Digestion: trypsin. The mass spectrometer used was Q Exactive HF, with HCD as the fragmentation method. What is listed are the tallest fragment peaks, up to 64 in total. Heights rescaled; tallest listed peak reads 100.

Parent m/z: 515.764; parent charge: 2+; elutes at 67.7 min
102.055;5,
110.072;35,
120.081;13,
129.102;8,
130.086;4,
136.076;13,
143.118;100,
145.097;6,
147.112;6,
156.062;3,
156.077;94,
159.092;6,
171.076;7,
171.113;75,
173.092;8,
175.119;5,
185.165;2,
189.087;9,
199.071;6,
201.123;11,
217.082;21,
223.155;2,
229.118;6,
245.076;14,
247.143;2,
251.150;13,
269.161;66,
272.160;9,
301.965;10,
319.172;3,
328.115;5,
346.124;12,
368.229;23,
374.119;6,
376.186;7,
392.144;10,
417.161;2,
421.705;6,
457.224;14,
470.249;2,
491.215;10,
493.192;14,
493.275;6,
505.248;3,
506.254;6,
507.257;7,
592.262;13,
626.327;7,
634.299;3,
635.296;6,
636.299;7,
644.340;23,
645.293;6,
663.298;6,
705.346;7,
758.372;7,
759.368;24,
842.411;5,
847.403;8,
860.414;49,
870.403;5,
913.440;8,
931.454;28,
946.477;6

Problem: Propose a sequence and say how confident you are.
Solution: VATDEFVLH
Assignment confidence: near certain, 99%

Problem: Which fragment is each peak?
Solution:
- E immonium, 102.055
- H immonium, 110.072
- F immonium, 120.081
- a2, 143.118
- int(AT-CO), 145.097
- y1, 156.077
- b2, 171.113
- int(AT), 173.092
- int(TD-CO), 189.087
- int(TD-H2O), 199.071
- int(TD), 217.082
- int(DE), 245.076
- int(FV), 247.143
- y2-H2O, 251.150
- y2, 269.161
- b3, 272.160
- int(TDE-H2O), 328.115
- int(TDE), 346.124
- y3, 368.229
- int(EFV), 376.186
- int(DEF), 392.144
- int(ATDE), 417.161
- y7-H2O^2, 421.705
- y8-H2O^2, 457.224
- int(DEFV), 491.215
- int(TDEF), 493.192
- y5-H2O, 626.327
- y5, 644.340
- b6-H2O, 645.293
- b6, 663.298
- y6, 759.368
- y7-H2O, 842.411
- y7, 860.414
- y8-H2O, 913.440
- y8, 931.454